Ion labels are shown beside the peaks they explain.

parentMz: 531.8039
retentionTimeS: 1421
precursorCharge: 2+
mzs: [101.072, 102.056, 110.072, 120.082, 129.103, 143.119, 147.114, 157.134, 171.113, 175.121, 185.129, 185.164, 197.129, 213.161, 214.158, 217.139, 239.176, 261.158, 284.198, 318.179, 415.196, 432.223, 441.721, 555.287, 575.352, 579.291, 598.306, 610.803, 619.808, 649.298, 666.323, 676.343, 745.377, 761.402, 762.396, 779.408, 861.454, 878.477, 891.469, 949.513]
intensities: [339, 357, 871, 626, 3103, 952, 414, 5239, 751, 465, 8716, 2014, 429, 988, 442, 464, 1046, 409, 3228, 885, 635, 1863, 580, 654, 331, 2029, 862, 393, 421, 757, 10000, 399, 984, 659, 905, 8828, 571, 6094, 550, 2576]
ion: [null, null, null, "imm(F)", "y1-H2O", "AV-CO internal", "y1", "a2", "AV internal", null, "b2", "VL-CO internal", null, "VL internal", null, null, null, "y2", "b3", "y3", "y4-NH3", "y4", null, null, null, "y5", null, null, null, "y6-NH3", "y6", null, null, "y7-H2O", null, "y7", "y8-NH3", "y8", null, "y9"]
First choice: LAVLSFNGNK, probability 99%
Modifications: none
Monoisotopic mass: 1061.5869 Da
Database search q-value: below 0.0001
From protein: DegT/DnrJ/EryC1/StrS aminotransferase family (DEACI_2050, A0A8S0W5I8)
Location: 221-230
Organism: Acididesulfobacillus acetoxydans
Observed mass: 1061.593 Da

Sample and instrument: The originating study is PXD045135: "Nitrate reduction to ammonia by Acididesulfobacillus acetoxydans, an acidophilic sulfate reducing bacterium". Taxon: Acididesulfobacillus acetoxydans. Sample conditions: strain: DSM 29876; material: cells; medium: anoxic basal medium with glycerol and yeast extract; time: mid-exponential phase; treatment: nitrate as electron acceptor (20 mM nitrate). Cleavage enzyme: trypsin. Spectra from Orbitrap Exploris 480, fragmentation method HCD.